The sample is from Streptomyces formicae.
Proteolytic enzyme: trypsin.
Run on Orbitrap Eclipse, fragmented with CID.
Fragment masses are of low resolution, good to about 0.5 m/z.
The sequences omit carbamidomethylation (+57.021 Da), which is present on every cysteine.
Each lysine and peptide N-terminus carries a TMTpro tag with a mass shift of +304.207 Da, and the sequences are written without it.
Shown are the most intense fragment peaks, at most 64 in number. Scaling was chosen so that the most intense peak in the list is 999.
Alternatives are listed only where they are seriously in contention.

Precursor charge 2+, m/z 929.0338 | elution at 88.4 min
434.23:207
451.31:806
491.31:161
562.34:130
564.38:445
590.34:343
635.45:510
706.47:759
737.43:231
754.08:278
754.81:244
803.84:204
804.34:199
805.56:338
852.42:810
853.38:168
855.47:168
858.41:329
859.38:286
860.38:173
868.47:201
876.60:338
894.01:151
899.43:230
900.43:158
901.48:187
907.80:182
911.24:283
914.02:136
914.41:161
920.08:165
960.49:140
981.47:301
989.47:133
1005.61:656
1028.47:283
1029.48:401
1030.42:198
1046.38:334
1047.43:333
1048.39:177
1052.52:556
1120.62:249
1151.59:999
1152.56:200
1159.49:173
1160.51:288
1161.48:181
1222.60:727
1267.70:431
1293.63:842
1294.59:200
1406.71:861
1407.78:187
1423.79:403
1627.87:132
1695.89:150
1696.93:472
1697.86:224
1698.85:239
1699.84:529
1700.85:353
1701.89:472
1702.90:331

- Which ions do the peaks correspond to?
  451.31 y1+ | 564.38 y2+ | 635.45 y3+ | 706.47 y4+ | 805.56 y5+ | 876.60 y6+ | 1005.61 y7+ | 1120.62 y8+ | 1267.70 y9+ | 1423.79 y11+ | 434.23 b1+ | 491.31 b2+ | 590.34 b3+ | 737.43 b4+ | 852.42 b5+ | 981.47 b6+ | 1052.52 b7+ | 1151.59 b8+ | 1222.60 b9+ | 1293.63 b10+ | 1406.71 b11+ | 562.34 a3+ | 920.08 prec-H2O++ | 853.38 b5+ isotope | 1152.56 b8+ isotope | 1294.59 b10+ isotope | 1407.78 b11+ isotope

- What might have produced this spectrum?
  1. EGVFDEAVAAIK (confidence 0.99)

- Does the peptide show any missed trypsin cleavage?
  None.